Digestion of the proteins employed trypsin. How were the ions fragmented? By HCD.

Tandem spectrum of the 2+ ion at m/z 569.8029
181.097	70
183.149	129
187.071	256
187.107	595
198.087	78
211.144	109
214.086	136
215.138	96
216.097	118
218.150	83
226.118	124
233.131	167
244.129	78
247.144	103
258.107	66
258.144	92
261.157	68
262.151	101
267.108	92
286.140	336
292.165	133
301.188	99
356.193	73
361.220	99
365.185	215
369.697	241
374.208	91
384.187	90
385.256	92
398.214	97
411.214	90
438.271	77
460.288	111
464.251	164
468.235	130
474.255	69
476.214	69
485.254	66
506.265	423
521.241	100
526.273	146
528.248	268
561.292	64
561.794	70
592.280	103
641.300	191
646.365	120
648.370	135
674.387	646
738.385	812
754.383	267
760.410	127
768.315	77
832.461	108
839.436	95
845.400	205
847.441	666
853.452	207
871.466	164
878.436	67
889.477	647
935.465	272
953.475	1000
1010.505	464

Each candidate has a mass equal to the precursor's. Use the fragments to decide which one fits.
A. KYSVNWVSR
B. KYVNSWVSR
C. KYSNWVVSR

Candidate C: KYSNWVVSR. Matched b and y ions by option: 6 for A, 5 for B and 8 for C.

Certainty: near certain
Assigned peaks: y2+ (262.151), y3+ (361.220), y4+ (460.288), y5+ (646.365), y6+ (760.410), y7+ (847.441), y8+ (1010.505), b2+ (292.165), b4-NH3+ (476.214), precursor-NH3++ (561.292), precursor-NH3++ iso1 (561.794)
Probably co-isolated: SVGGTPIYM[Oxidation]AK [z=2] - b2+ (187.107), y2+ (218.150), b3+ (244.129), y3+ (365.185), y4+ (528.248), y6+ (738.385), y7+ (839.436), y9+ (953.475)